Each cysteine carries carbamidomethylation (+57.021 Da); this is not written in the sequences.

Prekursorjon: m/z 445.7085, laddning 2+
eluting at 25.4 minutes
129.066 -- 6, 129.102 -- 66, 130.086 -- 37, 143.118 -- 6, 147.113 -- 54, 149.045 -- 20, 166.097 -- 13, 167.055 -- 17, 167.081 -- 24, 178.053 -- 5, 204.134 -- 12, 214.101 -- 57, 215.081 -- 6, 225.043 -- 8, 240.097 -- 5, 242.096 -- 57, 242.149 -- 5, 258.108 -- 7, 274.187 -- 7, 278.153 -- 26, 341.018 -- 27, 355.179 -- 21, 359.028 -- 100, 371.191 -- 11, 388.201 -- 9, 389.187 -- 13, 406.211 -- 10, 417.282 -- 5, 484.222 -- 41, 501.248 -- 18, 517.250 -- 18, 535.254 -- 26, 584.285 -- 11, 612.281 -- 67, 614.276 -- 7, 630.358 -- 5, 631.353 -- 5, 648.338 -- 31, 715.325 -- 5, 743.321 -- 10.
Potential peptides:
1) (-17.03)-QMIEQMK | confident, 99%
Elemental formula: C37H63N9O12S2 | Calculated mass: 889.4038 Da | Share of listed intensity explained: 32% | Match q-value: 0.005 | Species: Dicentrarchus labrax | Precursor neutral mass: 889.402 Da
Identified fragments: 147.113 [y1]; 278.153 [y2]; 406.211 [y3]; 535.254 [y4]; 648.338 [y5]; 129.102 [y1-H2O]; 130.086 [y1-NH3]; 388.201 [y3-H2O]; 389.187 [y3-NH3]; 371.191 [internal-IEQ]

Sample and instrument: organism=Dicentrarchus labrax. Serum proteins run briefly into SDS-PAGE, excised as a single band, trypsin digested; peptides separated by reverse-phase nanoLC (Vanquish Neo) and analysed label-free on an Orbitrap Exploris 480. Digestion: trypsin. Instrument | Orbitrap Exploris 480.